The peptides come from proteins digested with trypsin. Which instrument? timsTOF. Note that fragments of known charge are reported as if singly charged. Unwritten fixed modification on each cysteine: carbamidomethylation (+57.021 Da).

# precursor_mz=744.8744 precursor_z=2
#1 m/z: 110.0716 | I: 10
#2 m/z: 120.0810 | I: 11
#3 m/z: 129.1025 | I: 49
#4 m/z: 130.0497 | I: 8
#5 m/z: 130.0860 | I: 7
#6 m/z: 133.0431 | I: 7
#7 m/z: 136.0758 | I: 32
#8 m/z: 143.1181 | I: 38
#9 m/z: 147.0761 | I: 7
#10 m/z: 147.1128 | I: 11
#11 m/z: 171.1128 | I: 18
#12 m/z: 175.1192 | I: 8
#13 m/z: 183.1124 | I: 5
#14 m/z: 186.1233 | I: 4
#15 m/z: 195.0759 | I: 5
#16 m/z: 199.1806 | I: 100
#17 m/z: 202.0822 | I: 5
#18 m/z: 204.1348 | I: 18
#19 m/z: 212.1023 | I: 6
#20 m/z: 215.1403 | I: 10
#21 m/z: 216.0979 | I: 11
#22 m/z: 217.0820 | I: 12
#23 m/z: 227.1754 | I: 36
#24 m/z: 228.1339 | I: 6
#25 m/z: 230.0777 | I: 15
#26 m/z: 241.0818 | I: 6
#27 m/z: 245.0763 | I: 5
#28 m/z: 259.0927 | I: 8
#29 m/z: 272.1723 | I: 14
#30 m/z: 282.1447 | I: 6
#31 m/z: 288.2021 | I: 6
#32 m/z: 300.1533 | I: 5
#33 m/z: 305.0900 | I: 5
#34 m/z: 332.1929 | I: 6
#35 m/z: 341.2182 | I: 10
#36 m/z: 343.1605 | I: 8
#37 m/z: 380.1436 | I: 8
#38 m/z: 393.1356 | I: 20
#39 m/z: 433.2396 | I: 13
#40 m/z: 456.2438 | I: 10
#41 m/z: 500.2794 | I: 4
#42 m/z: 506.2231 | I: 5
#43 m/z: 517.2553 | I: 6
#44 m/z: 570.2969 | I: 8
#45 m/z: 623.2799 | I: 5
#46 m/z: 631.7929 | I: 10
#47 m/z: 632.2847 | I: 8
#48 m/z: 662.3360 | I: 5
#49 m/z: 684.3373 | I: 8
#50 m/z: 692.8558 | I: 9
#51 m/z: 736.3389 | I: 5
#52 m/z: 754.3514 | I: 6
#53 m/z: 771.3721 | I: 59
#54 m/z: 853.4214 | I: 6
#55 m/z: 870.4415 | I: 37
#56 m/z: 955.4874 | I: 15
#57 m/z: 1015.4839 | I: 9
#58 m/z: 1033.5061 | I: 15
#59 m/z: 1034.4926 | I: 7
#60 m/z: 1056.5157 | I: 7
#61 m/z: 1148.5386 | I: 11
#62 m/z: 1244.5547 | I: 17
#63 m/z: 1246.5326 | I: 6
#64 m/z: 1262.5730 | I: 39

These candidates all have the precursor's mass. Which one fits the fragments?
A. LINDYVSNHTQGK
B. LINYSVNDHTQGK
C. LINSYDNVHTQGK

Choose A, LINDYVSNHTQGK. Ion matches (b and y): 17 for A, 12 for B and 11 for C.

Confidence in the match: 0.99
Assignments: 199.1806: a2, 771.3721: y7, 129.1025: y1-H2O, 1262.5730: y11, 870.4415: y8, 227.1754: b2, 136.0758: imm(Y), 204.1348: y2, 1244.5547: y11-H2O, 1033.5061: y9, 230.0777: internal ND, 433.2396: y4, 147.1128: y1, 1148.5386: y10, 456.2438: b4, 631.7929: y11²⁺, 110.0716: imm(H), 341.2182: b3, 1015.4839: y9-H2O, 343.1605: internal IND, 684.3373: y6, 570.2969: y5, 130.0860: y1-NH3, 1056.5157: b9, 754.3514: y7-NH3, 517.2553: y9²⁺, 853.4214: y8-NH3, 228.1339: internal IN, 332.1929: y3, 506.2231: internal INDY, 623.2799: y11-NH3²⁺, 202.0822: internal SN, 186.1233: y2-H2O